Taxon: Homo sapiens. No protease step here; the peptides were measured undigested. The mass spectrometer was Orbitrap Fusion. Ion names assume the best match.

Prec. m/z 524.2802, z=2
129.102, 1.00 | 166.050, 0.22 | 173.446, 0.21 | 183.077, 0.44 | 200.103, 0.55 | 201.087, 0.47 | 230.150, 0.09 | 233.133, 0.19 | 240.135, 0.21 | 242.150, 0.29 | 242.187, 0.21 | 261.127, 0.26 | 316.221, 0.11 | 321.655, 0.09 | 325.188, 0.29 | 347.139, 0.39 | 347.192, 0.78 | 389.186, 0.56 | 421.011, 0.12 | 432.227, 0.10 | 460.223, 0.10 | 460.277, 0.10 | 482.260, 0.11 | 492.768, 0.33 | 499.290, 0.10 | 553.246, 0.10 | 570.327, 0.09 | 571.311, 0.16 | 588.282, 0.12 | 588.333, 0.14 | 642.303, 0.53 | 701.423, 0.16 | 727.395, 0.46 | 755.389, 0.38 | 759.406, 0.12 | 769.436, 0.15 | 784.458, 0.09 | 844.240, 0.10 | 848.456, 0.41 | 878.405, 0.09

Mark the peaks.
347.192 y3+ +KEA, 460.277 y4+ +I, 588.333 y5+ +Q, 701.423 y6+ +I, 848.456 y7+ +M[Oxidation], 200.103 b2+ +AQ, 347.139 b3+ +M[Oxidation], 460.223 b4+ +I, 588.282 b5+ +Q, 201.087 y2-H2O+, 570.327 y5-H2O+, 571.311 y5-NH3+, 784.458 y7-CH4SO+, 183.077 b2-NH3+, 432.227 a4+, 389.186 internal-QM[Oxidation]I, 499.290 internal-QIKE

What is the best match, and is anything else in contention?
{"AQM[Oxidation]IQIKEA": "very strong"}

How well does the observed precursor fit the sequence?
The calculated m/z equals 524.2788; accordingly, the error equals +2.7 ppm.

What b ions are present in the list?
b2, b3, b4 and b5.

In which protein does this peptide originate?
Antiviral innate immune response effector IFIT1 (IFIT1, P09914), residues 297 to 305 (shared; other genes: 1).

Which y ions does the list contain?
y3, y4, y5, y6 and y7.